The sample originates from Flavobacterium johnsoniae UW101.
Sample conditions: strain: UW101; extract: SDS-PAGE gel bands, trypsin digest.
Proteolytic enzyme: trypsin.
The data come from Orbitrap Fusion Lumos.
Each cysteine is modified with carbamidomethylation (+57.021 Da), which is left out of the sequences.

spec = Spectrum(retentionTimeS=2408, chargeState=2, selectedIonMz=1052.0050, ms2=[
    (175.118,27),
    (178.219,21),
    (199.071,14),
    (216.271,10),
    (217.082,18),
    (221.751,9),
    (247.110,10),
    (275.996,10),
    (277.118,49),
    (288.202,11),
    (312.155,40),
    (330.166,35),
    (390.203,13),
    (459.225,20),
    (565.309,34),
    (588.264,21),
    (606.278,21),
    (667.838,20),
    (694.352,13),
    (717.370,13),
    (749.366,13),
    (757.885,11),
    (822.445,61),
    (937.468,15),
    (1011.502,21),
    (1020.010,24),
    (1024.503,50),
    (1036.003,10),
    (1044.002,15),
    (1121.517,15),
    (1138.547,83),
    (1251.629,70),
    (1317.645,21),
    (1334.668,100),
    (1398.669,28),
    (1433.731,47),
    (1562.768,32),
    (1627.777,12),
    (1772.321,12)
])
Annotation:
| m/z | ion |
|---|---|
| 175.118 | y1 +R |
| 288.202 | y2 +I |
| 565.309 | y4 +NY |
| 694.352 | y5 +E |
| 822.445 | y6 +K |
| 937.468 | y7 +D |
| 1024.503 | y8 +S |
| 1138.547 | y9 +N |
| 1251.629 | y10 +L |
| 1398.669 | y11 +M[Oxidation] |
| 749.366 | y12^2 +V |
| 217.082 | b2 +ES |
| 330.166 | b3 +L |
| 606.278 | b5 +FE |
| 1121.517 | y9-NH3 |
| 1334.668 | y11-CH4SO |
| 1433.731 | y12-CH4SO |
| 717.370 | y12-CH4SO^2 |
| 1562.768 | y13-CH4SO |
| 199.071 | b2-H2O |
| 312.155 | b3-H2O |
| 459.225 | b4-H2O |
| 588.264 | b5-H2O |
| 1020.010 | prec-CH4SO^2 |
| 247.110 | int(VM[Oxidation]) |
| 277.118 | int(FE) |
| 390.203 | int(LFE) |
Plausible peptides:
1) ESLFEVM[Oxidation]LNSDKENYIR | secure
Elemental formula: C91H143N23O32S
Calculated monoisotopic mass: 2101.9990 Da
Explained intensity: 84%
Bond coverage: 13 of 16
Organism: Flavobacterium johnsoniae
Neutral mass: 2101.995 Da
Order taken from the database: E1-S2, F4-E5, N14-Y15